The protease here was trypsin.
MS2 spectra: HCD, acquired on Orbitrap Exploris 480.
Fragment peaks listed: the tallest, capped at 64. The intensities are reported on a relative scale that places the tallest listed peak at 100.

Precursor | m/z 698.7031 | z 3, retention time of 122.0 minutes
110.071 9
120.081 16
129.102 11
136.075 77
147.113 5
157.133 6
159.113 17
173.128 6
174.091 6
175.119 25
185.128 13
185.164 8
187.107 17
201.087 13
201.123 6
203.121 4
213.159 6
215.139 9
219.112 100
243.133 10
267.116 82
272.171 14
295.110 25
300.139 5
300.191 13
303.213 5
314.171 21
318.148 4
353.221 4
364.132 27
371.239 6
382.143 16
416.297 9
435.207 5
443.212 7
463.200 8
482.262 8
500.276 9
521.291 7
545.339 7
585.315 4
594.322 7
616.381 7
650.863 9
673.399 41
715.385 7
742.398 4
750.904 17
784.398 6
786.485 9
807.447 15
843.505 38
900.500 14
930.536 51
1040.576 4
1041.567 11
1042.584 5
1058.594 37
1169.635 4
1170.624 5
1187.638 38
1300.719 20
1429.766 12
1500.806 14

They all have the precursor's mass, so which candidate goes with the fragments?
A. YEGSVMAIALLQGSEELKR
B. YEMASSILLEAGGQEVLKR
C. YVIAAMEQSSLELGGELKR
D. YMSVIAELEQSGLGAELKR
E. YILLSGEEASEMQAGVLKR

Candidate D: YMSVIAELEQSGLGAELKR.

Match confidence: 99%
Peak assignments:
* 136.08 = Imm-Y
* 157.13 = int. IA-CO
* 159.11 = int. SV-CO
* 175.12 = y1
* 185.13 = int. IA
* 185.16 = int. VI-CO
* 187.11 = int. SV
* 201.09 = int. AE
* 213.16 = int. VI
* 215.14 = int. EL-CO
* 243.13 = int. EL
* 267.12 = a2
* 295.11 = b2
* 300.14 = int. MSV-H2O
* 300.19 = int. SVI
* 303.21 = y2
* 314.17 = int. IAE
* 318.15 = int. MSV
* 364.13 = b3-H2O
* 382.14 = b3
* 416.30 = y3
* 443.21 = int. AELE
* 463.20 = b4-H2O
* 521.29 = y10-NH3^2
* 545.34 = y4
* 585.32 = y11-H2O^2
* 594.32 = y11^2
* 616.38 = y5
* 650.86 = y12^2
* 673.40 = y6
* 715.39 = y13^2
* 742.40 = y14-NH3^2
* 750.90 = y14^2
* 786.49 = y7
* 807.45 = y15^2
* 843.51 = y8
* 900.50 = y17^2
* 930.54 = y9
* 1040.58 = y10-H2O
* 1041.57 = y10-NH3
* 1058.59 = y10
* 1169.64 = y11-H2O
* 1187.64 = y11
* 1300.72 = y12
* 1429.77 = y13
* 1500.81 = y14